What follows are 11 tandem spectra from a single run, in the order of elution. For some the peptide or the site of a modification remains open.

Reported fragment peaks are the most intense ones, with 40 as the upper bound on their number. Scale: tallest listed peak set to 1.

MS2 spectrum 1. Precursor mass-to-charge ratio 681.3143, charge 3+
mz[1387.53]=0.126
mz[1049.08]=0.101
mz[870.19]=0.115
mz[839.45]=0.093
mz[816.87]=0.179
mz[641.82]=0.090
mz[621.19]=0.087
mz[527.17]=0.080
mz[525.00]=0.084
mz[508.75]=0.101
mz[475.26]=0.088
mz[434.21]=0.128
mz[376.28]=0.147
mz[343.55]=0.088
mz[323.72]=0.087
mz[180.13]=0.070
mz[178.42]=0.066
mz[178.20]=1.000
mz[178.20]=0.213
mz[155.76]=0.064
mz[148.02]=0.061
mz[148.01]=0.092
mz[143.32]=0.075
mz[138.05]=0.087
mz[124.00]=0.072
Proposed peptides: unidentified

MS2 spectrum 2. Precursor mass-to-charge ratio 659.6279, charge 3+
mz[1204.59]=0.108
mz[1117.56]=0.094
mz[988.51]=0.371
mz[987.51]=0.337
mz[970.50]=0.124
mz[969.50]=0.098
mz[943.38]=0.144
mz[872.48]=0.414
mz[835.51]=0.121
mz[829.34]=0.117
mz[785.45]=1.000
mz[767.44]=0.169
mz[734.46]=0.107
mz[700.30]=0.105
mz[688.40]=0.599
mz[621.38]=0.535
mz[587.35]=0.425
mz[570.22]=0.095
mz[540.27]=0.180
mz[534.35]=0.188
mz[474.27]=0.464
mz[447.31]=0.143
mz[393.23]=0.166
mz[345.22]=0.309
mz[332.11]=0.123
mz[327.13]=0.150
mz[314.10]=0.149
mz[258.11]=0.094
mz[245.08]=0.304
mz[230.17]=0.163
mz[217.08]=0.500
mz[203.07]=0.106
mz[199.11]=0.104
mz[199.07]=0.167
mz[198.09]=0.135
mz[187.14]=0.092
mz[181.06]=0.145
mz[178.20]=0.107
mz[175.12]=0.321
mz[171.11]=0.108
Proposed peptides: unidentified

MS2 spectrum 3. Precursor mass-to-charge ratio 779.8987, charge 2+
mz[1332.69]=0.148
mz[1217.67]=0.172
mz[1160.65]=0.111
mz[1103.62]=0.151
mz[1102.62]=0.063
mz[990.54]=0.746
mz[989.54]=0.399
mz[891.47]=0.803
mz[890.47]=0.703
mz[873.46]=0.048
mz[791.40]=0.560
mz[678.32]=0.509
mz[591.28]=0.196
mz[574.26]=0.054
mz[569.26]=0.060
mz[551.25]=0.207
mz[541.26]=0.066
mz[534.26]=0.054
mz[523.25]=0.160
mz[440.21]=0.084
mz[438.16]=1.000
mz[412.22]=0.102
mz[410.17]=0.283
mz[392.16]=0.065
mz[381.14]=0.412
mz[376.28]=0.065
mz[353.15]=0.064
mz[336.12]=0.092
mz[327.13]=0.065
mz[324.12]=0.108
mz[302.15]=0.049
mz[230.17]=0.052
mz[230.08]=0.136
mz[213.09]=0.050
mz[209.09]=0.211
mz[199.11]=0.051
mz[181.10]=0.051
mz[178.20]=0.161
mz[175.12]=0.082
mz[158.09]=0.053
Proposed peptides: unknown

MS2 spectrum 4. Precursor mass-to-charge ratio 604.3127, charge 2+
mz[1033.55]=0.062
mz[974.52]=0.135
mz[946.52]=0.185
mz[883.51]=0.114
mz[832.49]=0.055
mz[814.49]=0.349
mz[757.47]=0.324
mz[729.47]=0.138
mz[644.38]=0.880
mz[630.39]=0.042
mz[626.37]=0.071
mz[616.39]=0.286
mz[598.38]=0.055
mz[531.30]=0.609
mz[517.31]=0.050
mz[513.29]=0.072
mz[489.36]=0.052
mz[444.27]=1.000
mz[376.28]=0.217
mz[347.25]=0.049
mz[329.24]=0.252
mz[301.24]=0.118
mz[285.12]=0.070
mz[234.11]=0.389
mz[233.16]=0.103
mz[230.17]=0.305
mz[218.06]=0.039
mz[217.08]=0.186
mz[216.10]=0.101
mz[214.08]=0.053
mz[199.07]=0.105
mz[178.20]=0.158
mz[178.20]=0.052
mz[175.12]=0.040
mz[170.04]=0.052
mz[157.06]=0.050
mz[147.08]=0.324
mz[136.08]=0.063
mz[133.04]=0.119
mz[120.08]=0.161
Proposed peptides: unidentified

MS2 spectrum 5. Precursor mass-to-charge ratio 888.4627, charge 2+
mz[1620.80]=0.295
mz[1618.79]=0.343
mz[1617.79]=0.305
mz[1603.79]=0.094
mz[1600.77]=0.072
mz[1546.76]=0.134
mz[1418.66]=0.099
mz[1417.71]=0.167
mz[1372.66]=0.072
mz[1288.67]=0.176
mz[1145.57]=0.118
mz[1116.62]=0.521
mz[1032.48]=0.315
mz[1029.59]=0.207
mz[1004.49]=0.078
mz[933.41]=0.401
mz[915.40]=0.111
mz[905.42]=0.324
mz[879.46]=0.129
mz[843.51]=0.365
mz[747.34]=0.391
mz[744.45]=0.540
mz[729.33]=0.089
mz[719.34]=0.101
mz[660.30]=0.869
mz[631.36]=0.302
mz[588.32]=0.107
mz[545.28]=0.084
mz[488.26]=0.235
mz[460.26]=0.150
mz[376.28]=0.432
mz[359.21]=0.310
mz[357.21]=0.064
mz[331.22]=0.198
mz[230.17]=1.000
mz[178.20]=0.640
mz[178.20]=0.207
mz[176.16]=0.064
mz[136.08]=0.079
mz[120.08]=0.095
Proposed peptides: unknown

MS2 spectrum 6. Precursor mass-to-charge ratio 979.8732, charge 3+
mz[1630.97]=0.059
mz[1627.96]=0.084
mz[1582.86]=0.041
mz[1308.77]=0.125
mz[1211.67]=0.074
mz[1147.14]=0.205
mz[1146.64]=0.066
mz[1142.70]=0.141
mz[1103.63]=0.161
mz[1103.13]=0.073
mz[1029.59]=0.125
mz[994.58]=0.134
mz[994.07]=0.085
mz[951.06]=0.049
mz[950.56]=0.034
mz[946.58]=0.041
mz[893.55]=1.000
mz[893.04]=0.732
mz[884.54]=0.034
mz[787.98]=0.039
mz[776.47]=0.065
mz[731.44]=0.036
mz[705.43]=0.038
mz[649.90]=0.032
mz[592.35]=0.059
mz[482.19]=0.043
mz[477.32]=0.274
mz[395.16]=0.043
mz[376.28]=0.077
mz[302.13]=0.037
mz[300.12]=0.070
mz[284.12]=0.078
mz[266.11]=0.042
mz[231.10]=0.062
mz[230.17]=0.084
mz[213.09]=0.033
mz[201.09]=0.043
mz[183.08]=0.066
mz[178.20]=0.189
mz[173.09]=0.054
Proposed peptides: unassigned

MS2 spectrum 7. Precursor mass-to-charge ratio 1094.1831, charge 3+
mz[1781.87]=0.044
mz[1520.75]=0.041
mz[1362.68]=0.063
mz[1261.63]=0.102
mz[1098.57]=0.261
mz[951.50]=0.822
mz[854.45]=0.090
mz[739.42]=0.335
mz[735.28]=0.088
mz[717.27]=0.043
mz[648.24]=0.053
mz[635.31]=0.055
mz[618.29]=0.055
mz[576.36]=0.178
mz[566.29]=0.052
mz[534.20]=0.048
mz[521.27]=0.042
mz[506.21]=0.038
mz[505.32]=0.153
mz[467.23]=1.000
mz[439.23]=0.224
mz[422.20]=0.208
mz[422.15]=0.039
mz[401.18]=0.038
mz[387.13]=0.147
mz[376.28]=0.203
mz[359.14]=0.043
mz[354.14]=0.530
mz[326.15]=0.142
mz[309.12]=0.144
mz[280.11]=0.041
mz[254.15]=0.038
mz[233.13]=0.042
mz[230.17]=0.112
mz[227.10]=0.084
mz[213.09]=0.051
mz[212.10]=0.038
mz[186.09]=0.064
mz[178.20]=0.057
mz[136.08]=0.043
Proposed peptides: not identified

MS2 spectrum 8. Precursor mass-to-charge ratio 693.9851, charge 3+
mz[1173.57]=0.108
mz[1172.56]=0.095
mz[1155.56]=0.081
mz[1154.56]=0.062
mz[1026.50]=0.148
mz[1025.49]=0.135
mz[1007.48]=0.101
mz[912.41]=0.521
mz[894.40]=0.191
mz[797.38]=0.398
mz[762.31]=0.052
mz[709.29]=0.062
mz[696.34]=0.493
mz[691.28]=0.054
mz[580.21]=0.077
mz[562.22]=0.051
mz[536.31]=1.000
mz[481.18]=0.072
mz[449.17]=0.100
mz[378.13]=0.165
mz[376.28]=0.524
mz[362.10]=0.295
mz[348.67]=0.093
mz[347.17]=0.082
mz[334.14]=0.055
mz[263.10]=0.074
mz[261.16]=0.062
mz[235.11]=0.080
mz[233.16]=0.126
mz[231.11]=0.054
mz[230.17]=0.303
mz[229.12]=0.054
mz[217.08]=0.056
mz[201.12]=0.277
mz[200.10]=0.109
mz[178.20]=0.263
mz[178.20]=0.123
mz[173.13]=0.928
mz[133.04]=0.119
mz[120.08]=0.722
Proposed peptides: unidentified

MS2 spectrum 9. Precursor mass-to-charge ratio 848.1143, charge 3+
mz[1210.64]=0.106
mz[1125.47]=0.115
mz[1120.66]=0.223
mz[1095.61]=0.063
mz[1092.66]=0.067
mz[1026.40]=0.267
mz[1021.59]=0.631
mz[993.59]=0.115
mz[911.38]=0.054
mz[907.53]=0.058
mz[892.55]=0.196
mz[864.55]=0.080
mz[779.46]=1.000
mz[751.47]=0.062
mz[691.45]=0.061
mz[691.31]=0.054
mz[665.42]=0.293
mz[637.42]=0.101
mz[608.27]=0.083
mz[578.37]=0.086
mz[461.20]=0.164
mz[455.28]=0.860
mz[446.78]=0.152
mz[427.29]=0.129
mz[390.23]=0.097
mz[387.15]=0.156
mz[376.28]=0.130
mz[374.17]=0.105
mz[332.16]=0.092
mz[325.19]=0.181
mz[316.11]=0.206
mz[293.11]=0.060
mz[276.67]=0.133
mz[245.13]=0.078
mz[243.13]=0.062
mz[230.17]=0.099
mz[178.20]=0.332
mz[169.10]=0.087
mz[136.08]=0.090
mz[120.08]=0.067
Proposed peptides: unidentified

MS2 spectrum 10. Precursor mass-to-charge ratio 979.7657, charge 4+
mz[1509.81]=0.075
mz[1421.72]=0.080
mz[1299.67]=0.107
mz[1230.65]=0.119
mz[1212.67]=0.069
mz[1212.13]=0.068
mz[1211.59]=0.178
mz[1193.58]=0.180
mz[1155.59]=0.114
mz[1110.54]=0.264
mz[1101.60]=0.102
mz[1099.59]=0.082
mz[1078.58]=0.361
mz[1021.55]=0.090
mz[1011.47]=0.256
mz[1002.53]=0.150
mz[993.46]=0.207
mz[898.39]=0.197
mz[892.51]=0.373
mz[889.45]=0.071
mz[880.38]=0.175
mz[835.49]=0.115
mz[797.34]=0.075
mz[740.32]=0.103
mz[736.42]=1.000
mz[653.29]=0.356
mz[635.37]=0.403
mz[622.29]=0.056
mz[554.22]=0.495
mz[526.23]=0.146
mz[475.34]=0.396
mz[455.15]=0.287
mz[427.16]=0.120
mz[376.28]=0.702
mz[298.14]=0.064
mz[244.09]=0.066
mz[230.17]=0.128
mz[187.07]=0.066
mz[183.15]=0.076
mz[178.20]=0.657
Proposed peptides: not identified

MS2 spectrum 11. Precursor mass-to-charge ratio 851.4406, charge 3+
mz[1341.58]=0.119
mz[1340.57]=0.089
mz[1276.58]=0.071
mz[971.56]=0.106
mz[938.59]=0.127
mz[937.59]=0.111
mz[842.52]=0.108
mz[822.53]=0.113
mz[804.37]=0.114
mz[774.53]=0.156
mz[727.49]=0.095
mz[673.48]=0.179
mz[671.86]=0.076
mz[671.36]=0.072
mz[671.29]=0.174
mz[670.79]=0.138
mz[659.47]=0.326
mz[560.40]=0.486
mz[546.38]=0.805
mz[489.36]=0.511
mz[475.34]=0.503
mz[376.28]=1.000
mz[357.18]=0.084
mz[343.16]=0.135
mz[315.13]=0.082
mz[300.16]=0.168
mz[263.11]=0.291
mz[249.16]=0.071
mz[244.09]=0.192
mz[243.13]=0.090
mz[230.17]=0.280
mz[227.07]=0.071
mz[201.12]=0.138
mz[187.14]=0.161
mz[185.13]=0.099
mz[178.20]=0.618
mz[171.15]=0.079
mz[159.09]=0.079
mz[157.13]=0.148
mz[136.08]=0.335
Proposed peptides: no confident match

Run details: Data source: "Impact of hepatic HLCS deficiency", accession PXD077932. Taxonomy: Mus musculus. Sample details: run type: fraction series; material: liver; genotype: Hlcs floxed; time: 24 h fasted; tmt mix: eGFP-injected control and iCre-injected Hlcs liver knockout; fraction: 13. Cleaved with trypsin. Acquisition: HCD on Orbitrap Fusion Lumos.